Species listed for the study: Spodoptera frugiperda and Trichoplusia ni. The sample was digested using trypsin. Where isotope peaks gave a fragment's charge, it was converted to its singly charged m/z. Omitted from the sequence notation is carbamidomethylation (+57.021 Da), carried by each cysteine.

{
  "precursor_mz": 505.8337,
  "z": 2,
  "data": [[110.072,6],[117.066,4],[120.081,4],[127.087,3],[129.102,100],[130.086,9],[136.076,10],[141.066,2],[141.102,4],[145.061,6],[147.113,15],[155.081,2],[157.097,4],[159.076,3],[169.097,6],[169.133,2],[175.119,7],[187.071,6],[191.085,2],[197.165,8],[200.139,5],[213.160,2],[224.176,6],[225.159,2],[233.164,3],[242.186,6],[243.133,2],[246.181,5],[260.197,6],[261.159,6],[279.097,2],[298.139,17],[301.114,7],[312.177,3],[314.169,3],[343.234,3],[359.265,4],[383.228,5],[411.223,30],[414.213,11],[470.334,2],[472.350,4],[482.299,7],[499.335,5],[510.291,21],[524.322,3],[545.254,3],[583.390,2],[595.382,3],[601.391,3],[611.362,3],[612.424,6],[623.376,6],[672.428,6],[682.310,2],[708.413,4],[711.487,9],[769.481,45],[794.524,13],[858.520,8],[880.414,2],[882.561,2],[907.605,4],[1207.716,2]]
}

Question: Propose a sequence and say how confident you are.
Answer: KLPAELVIK
Conf.: 99%

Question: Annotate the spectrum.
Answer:
129.102,y1-H2O
130.086,y1-NH3
147.113,y1
224.176,b2-H2O
225.159,b2-NH3
242.186,b2
260.197,y2
261.159,b5-H2O^2
298.139,internal PAE
314.169,internal AEL
359.265,y3
411.223,internal LPAE
472.350,y4
510.291,internal PAELV
601.391,y5
623.376,internal PAELVI
672.428,y6
769.481,y7
882.561,y8

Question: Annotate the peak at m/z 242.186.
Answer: Identity of m/z 242.186: b2 - the first 2 residues (KL), charge 1+.